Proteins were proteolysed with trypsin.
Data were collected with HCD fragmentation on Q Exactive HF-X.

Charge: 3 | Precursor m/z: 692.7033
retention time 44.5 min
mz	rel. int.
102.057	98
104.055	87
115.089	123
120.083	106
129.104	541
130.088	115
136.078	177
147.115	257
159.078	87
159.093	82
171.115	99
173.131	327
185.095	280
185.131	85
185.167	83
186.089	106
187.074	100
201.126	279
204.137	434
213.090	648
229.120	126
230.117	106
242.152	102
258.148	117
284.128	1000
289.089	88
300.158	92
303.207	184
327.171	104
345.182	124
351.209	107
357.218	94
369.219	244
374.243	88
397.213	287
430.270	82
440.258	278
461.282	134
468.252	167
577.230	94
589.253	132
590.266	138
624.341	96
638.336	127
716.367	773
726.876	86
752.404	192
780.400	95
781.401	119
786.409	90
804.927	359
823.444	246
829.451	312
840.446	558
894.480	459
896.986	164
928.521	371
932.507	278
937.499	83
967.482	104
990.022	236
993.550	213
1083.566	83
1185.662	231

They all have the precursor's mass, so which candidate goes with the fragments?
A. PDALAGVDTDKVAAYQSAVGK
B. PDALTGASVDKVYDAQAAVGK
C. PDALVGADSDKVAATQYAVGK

PDALAGVDTDKVAAYQSAVGK (A). b and y ions with a match: 19 for A, 11 for B and 13 for C.

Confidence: secure
Explained peaks:
147.115,y1
204.137,y2
303.207,y3
374.243,y4
461.282,y5
752.404,y7
823.444,y8
894.480,y9
993.550,y10
726.876,y14^2
804.927,y16^2
840.446,y17^2
896.986,y18^2
932.507,y19^2
990.022,y20^2
213.090,b2
284.128,b3
397.213,b4
468.252,b5
624.341,b7
129.104,y1-H2O
130.088,y1-NH3
357.218,y4-NH3
185.095,a2
369.219,a4
440.258,a5
159.078,int. SA
171.115,int. VA
185.131,int. AL
187.074,int. DA
242.152,int. LAG
258.148,int. SAV
300.158,int. DAL
327.171,int. TDK-H2O
345.182,int. TDK
136.078,imm. Y